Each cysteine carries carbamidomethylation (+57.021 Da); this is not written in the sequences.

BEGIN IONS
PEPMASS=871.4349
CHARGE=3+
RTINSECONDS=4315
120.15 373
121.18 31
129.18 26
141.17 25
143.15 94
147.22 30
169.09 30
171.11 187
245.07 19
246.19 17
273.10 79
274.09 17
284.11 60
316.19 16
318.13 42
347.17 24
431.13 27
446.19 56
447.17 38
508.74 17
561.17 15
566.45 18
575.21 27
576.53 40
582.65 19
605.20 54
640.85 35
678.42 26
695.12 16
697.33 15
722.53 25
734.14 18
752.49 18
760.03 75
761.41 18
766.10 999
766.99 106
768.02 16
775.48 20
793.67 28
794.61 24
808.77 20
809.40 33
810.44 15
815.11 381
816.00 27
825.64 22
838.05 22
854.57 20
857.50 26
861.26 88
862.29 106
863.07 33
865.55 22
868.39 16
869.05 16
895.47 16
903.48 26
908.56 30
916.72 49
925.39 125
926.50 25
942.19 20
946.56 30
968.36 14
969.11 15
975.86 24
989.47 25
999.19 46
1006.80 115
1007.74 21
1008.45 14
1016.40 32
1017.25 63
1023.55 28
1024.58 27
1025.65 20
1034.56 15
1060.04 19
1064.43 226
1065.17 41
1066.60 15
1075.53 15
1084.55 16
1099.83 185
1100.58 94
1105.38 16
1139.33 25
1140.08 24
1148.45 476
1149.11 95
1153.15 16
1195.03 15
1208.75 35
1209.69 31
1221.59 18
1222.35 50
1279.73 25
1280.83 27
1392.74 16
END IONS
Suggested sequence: VAFPADYQAEQLAGKDAEFDVTVK
How sure: confident, 99%
Molecular formula: C118H178N28O39
Calculated monoisotopic mass: 2611.2806 Da
Error: +0.9 ppm
Matched intensity: 60%
Bonds covered: 14 of 23
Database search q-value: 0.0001
Ion assignments: y1 +K 147.22, y3 +TV 347.17, y4 +V 446.19, y8 908.56, y9 +D 1023.55, y11 +GK 1208.75, y12 +A 1279.73, y15^2 +EQL 825.64, y16^2 +A 861.26, y17^2 +Q 925.39, y18^2 +Y 1006.80, y20^2 +AD 1099.83, y21^2 +P 1148.45, y21^3 766.10, y22^3 +F 815.11, b2 +VA 171.11, b3 +F 318.13, a2 143.15, y19^2 or a10 1064.43, F immonium 120.15, y11+i 1209.69

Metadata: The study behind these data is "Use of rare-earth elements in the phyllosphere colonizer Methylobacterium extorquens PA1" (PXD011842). Organism(s): Methylorubrum extorquens PA1. Sample details: strain: PA1; material: bacterial cells; setting: in planta (Arabidopsis thaliana phyllosphere). For digestion, trypsin was used. How were the spectra acquired? On Orbitrap Fusion, using HCD. The fragment scans are low resolution (about ±0.5 m/z).